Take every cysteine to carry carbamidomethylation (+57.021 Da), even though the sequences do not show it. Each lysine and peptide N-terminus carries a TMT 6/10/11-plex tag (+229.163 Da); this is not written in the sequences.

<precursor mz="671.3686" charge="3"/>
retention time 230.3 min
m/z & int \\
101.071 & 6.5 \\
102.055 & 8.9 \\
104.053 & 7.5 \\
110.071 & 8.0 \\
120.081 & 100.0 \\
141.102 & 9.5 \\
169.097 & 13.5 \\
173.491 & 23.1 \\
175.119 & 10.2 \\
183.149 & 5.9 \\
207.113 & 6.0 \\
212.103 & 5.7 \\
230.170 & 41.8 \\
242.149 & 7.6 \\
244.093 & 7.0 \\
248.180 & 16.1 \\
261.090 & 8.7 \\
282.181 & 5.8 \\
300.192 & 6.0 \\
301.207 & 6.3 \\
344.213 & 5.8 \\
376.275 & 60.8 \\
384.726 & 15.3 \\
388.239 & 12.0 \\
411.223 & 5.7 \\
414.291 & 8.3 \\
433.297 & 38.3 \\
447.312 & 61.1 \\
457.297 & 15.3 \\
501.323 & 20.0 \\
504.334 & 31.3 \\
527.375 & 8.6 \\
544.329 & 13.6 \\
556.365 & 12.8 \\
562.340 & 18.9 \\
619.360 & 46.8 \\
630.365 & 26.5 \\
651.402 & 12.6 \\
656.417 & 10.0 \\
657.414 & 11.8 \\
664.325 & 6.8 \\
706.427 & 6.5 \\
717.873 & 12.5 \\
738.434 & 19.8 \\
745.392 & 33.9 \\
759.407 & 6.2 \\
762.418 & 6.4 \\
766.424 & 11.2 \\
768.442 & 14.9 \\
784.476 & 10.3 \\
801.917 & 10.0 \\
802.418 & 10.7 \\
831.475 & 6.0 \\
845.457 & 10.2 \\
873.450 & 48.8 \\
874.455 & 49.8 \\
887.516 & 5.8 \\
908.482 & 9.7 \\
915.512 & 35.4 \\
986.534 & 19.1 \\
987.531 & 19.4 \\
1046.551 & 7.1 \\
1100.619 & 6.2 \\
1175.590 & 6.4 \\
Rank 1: NLVDPFMEVSFAGK, very strong
PTMs: only the fixed ones | Chemical formula: C87[13C]8H148N18[15N]2O25S | Monoisotopic mass: 2011.0854 Da | Cleavages seen: 12 of 13 | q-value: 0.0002 | Order not shown by the fragments: D4-P5
Identified fragments: 102.06 -> immonium E; 104.05 -> immonium M; 120.08 -> immonium F; 230.17 -> intact tag; 344.21 -> b1; 376.28 -> y1; 433.30 -> y2; 457.30 -> b2; 504.33 -> y3; 556.37 -> b3; 651.40 -> y4; 738.43 -> y5; 768.44 -> b5; 887.52 -> a6; 915.51 -> b6; 1046.55 -> b7; 1175.59 -> b8

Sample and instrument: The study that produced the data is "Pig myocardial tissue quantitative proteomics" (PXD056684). The sample comes from Sus scrofa domesticus. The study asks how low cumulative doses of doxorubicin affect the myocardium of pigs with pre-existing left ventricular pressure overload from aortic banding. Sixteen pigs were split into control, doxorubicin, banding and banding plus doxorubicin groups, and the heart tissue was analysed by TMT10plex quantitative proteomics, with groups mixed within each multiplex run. The sample: strain: Large White; material: myocardial tissue. Digestion enzyme: trypsin. Acquisition: HCD on Orbitrap Fusion.